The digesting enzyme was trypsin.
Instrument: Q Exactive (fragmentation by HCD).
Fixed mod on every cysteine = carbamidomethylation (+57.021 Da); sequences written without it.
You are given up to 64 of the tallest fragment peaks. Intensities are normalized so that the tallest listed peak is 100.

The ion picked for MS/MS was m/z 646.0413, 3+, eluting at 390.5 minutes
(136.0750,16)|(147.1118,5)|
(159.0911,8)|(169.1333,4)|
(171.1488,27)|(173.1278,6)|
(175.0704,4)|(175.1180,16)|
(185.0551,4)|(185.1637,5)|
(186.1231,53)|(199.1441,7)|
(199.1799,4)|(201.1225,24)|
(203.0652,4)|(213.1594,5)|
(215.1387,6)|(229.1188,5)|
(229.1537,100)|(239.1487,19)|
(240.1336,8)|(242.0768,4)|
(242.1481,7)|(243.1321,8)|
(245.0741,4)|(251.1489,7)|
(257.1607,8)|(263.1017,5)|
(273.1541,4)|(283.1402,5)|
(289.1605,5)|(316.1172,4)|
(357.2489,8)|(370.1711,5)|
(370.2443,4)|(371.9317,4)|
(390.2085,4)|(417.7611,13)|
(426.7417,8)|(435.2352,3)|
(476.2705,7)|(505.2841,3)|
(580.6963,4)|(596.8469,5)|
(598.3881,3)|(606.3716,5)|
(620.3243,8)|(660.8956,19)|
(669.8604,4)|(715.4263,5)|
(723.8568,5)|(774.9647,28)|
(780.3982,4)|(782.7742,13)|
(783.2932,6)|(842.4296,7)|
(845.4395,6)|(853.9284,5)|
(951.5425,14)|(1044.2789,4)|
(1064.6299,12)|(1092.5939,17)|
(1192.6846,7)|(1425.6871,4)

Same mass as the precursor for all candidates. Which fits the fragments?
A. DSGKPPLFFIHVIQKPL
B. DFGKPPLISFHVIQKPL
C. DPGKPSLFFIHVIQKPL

(A)
Totals of matched b and y ions: 9 for A, 7 for B and 7 for C.

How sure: 0.99
Marked peaks:
a2	175.0704
b2-H2O	185.0551
b2	203.0652
y2	229.1537
b3-H2O	242.0768
int SGK	273.1541
y3	357.2489
b4-H2O	370.1711
int IQK	370.2443
y7++	417.7611
y5	598.3881
b11++	620.3243
b12++	669.8604
y13++	774.9647
b8	842.4296